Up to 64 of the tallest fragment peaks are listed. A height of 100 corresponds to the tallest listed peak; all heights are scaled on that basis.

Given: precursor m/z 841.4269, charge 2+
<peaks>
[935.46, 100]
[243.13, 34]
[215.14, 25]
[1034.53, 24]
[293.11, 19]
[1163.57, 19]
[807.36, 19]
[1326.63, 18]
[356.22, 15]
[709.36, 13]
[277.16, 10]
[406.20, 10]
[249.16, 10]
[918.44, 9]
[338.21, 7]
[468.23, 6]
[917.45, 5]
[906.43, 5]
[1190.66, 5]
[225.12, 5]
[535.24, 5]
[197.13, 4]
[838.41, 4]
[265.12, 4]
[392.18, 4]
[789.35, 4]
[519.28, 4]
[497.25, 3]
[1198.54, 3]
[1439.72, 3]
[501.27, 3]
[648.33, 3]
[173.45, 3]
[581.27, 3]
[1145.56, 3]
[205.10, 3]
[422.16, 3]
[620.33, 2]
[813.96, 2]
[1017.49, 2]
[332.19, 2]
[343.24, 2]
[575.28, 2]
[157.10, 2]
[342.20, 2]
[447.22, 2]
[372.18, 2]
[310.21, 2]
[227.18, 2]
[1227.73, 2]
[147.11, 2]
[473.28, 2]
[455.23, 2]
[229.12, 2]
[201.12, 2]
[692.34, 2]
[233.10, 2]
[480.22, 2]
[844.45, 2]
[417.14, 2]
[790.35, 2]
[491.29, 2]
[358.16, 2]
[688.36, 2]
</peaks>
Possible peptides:
* ELLYEVPEGGRYEK (confidence 0.99)
Monoisotopic mass: 1680.8359 Da | Organism: Fusobacterium nucleatum | Precursor neutral mass: 1680.839 Da
Annotation: 935.46 -> y8; 243.13 -> b2; 215.14 -> a2; 1034.53 -> y9; 293.11 -> internal YE; 1163.57 -> y10; 1326.63 -> y11; 356.22 -> b3; 709.36 -> y6; 277.16 -> internal LY; 406.20 -> internal LYE; 249.16 -> internal LY-CO; 918.44 -> y8-NH3; 338.21 -> b3-H2O; 468.23 -> y8++; 917.45 -> y8-H2O; 225.12 -> b2-H2O; 197.13 -> internal VP; 838.41 -> y7; 265.12 -> internal YE-CO; 392.18 -> internal YEV; 519.28 -> b4; 497.25 -> internal PEGGR; 1439.72 -> y12; 501.27 -> b4-H2O; 648.33 -> b5; 1145.56 -> y10-H2O; 620.33 -> a5; 1017.49 -> y9-NH3; 227.18 -> internal LL; 147.11 -> y1; 229.12 -> internal EV; 201.12 -> internal EV-CO; 692.34 -> y6-NH3; 844.45 -> b7; 491.29 -> a4

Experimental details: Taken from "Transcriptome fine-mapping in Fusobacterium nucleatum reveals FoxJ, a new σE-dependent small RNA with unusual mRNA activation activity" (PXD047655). Sample origin: Fusobacterium nucleatum subsp. nucleatum ATCC 23726. The sample: strain: ATCC 23726; material: cells; genome: NZ_CP028109.1. The peptides come from proteins digested with trypsin. MS2 spectra: HCD, acquired on Orbitrap Fusion.